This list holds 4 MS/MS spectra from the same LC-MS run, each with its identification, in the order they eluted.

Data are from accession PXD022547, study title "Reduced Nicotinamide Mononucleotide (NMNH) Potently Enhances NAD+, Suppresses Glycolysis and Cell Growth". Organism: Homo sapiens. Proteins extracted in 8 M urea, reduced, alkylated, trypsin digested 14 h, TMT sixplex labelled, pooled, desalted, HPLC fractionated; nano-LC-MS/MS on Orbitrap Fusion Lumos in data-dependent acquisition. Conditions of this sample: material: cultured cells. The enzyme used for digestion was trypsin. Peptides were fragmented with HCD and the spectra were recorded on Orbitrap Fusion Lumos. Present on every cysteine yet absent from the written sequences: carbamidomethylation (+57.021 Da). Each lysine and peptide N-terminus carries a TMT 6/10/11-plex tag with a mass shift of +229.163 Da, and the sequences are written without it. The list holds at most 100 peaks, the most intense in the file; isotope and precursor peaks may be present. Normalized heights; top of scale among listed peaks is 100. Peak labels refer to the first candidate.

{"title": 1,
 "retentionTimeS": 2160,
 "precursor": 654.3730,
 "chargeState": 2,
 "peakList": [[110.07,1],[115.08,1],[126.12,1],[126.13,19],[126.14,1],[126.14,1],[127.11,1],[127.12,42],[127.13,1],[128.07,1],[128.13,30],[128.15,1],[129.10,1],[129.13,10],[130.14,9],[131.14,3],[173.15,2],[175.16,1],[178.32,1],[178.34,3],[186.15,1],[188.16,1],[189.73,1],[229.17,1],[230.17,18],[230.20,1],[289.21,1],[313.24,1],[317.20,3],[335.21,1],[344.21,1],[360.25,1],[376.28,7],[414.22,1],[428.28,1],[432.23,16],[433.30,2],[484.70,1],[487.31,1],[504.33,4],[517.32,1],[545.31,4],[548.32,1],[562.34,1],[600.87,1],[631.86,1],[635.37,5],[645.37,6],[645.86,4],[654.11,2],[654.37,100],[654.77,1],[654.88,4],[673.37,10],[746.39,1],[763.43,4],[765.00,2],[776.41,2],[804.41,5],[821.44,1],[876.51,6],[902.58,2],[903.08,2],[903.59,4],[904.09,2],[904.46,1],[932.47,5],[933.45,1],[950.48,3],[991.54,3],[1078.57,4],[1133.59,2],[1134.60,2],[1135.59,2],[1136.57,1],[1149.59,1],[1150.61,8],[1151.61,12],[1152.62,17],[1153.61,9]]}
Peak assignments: precursor²⁺ at 654.37, reporter ion at 127.12, reporter ion at 128.13, reporter ion at 126.13, cleaved tag at 230.17, b2 at 432.23, b4 at 673.37, reporter ion at 129.13, reporter ion at 130.14, y1 at 376.28, y5 at 876.51, precursor-H2O²⁺ at 645.37, y3 at 635.37, b6 at 932.47, b5 at 804.41, y2 at 504.33, b3 at 545.31, y4 at 763.43, precursor²⁺ isotope at 654.88, precursor-NH3²⁺ at 645.86, b1 at 317.20, y6 at 991.54, reporter ion at 131.14, a5 at 776.41, a1 at 289.21, a3 at 517.32, y4-NH3 at 746.39, y2-NH3 at 487.31, b2-H2O at 414.22, reporter ion at 126.12, reporter ion at 127.13, reporter ion at 126.14
Suggested sequence: SDLQMQK
Assignment confidence: high

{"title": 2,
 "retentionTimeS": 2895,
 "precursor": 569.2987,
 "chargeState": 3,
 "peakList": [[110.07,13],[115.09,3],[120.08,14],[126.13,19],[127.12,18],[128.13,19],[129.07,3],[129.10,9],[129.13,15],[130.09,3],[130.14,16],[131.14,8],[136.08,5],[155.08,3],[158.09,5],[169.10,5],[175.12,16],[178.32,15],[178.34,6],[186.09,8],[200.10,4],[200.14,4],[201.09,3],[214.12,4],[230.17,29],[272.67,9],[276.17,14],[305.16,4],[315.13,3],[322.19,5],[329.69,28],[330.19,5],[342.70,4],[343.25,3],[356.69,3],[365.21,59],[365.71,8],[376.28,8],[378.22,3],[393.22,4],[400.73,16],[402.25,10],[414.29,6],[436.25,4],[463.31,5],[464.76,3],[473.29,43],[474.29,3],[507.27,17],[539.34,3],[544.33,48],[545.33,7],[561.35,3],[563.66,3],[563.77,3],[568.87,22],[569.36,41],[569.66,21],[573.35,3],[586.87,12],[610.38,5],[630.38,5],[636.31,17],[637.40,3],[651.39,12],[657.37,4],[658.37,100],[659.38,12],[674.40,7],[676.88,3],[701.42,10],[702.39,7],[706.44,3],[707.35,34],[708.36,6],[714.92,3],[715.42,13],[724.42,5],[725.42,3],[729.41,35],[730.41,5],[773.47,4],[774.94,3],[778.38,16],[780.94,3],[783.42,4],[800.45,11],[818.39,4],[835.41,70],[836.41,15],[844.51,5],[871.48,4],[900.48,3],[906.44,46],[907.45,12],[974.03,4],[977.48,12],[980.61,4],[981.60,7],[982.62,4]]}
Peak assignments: b5 at 658.37, y8 at 835.41, b4 at 544.33, y9 at 906.44, b3 at 473.29, b6 at 729.41, y6 at 707.35, cleaved tag at 230.17, reporter ion at 126.13, reporter ion at 128.13, reporter ion at 127.12, y5 at 636.31, y4 at 507.27, y7 at 778.38, y1 at 175.12, reporter ion at 130.14, reporter ion at 129.13, y8 isotope at 836.41, immonium F at 120.08, y10 at 977.48, y9 isotope at 907.45, b5 isotope at 659.38, b7 at 800.45, a6 at 701.42, b2 at 402.25, reporter ion at 131.14, int AN at 186.09, b4 isotope at 545.33, y6 isotope at 708.36, b6 isotope at 730.41, y1-NH3 at 158.09, a5 at 630.38, y2 at 322.19, b7-NH3 at 783.42, b8 at 871.48, int AAG at 200.10, int AAA at 214.12, y2-NH3 at 305.16, y3 at 393.22, int AG at 129.07, int AEN at 315.13, int AE at 201.09, b3 isotope at 474.29
Suggested sequence: TAAANAAAGAAENAFR
Assignment confidence: high
Probably co-isolated: IAPYVAHNFSK [z=3] - y1 at 376.28, b2 at 414.29, y2 at 463.31, y3 at 610.38, b4 at 674.40, y4 at 724.42, b5 at 773.47, b6 at 844.51

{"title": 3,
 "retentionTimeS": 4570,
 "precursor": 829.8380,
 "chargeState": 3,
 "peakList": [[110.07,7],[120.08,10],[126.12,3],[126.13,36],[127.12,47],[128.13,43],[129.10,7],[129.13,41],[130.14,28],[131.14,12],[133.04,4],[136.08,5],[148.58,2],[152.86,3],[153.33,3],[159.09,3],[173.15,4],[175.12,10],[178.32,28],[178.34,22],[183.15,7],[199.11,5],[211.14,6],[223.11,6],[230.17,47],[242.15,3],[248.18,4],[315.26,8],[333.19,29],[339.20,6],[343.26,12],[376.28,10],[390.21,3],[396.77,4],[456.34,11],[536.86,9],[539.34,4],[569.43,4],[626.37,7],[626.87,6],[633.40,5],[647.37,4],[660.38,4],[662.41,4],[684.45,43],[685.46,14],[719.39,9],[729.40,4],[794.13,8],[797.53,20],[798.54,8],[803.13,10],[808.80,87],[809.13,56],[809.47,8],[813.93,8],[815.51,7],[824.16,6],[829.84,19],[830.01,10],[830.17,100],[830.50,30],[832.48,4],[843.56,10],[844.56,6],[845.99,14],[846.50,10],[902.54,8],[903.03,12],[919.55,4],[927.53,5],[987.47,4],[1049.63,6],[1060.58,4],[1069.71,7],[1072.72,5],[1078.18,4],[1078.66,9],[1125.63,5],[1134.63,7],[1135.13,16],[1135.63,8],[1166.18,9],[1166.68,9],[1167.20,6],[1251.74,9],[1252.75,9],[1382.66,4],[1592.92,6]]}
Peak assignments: cleaved tag at 230.17, reporter ion at 127.12, b4 at 684.45, reporter ion at 128.13, reporter ion at 129.13, reporter ion at 126.13, y3 at 333.19, reporter ion at 130.14, b5 at 797.53, precursor³⁺ at 829.84, b4 isotope at 685.46, y13²⁺ at 845.99, reporter ion at 131.14, b1 at 343.26, b2 at 456.34, y13²⁺ isotope at 846.50, y1 at 175.12, y9 at 1251.74, b5 isotope at 798.54, a1 at 315.26, y14²⁺ at 902.54, y9²⁺ at 626.37, immonium H at 110.07, int PLQ at 339.20, y9²⁺ isotope at 626.87, precursor-NH3³⁺ at 824.16, b15²⁺ at 1078.18, b3 at 569.43, y6 at 660.38, reporter ion at 126.12
Suggested sequence: LLLDIPLQTPHKLVDTGR
Assignment confidence: high

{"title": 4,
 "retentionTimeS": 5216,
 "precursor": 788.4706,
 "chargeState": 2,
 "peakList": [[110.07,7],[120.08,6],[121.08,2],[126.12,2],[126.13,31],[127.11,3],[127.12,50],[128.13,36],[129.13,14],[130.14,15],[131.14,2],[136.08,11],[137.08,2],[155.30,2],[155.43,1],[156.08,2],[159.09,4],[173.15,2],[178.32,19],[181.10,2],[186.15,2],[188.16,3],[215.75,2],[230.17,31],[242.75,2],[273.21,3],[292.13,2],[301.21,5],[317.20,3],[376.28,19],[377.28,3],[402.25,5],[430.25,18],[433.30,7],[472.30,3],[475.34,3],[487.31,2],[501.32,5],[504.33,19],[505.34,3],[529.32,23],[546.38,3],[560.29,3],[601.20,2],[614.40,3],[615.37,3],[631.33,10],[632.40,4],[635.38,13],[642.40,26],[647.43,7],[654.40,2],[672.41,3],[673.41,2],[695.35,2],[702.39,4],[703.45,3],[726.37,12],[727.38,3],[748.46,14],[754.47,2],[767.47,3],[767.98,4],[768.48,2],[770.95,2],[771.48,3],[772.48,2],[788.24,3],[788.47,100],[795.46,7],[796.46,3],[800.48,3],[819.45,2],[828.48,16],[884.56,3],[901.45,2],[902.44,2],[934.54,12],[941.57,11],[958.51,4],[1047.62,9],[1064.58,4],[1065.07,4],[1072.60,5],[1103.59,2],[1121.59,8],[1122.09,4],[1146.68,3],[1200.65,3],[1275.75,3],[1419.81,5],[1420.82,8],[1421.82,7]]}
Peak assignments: precursor²⁺ at 788.47, reporter ion at 127.12, reporter ion at 128.13, cleaved tag at 230.17, reporter ion at 126.13, b4 at 642.40, b3 at 529.32, y1 at 376.28, y3 at 504.33, b2 at 430.25, b5 at 828.48, reporter ion at 130.14, reporter ion at 129.13, y5 at 748.46, y4 at 635.38, y6 at 934.54, b6 at 941.57, y7 at 1047.62, b1 at 301.21, a3 at 501.32, a2 at 402.25, b7 at 1072.60, immonium W at 159.09, a5 at 800.48, a4 at 614.40, a1 at 273.21, y1 isotope at 377.28, y3 isotope at 505.34, y8 at 1146.68, y3-NH3 at 487.31, reporter ion at 131.14, reporter ion at 126.12
Suggested sequence: AEVLWLMGAK
Assignment confidence: high